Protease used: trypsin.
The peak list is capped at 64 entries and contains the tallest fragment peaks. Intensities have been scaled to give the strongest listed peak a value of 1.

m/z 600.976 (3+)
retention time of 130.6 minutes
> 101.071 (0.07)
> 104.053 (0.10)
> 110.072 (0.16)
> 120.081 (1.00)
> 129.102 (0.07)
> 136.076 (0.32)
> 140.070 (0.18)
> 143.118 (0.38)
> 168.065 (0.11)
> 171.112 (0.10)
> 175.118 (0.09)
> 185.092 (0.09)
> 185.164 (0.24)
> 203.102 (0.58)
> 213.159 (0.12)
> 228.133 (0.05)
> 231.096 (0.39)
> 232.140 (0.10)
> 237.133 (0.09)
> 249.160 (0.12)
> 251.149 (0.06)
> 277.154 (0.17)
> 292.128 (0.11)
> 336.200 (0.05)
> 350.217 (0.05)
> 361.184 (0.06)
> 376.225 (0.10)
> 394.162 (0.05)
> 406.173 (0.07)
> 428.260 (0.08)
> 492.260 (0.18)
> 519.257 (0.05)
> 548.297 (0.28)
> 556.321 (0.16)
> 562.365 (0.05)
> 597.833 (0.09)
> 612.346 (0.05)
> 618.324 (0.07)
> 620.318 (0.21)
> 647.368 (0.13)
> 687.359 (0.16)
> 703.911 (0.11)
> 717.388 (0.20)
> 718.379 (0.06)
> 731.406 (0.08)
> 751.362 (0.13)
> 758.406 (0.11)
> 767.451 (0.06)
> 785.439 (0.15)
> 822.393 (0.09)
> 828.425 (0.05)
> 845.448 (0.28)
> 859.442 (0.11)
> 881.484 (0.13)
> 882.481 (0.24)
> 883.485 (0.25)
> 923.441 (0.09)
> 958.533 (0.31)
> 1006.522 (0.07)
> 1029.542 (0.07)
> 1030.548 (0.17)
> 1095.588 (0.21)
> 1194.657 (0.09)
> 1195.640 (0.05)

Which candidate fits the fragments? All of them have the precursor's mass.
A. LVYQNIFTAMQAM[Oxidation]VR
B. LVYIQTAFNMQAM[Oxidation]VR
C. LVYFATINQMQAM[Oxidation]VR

A - LVYQNIFTAMQAM[Oxidation]VR. b and y ions matched to peaks: 10 for A, 6 for B and 6 for C.

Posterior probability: 99%
Fragment matches: 175.118 = y1, 492.260 = y4, 620.318 = y5, 751.362 = y6, 822.393 = y7, 923.441 = y8, 213.159 = b2, 376.225 = b3, 618.324 = b5, 731.406 = b6, 428.260 = y4-CH4SO, 556.321 = y5-CH4SO, 687.359 = y6-CH4SO, 859.442 = y8-CH4SO, 185.164 = a2, 406.173 = internal-YQN, 519.257 = internal-YQNI, 101.071 = Imm-Q, 104.053 = Imm-M, 120.081 = Imm-F, 136.076 = Imm-Y
Looks chimeric with: TEYLVVHLQGSLVEGR/3 at m/z 600.66, with 231.096 = b2, 232.140 = y2, 361.184 = y3, 394.162 = b3, 717.388 = y7, 845.448 = y8, 958.533 = y9, 1095.588 = y10, 1194.657 = y11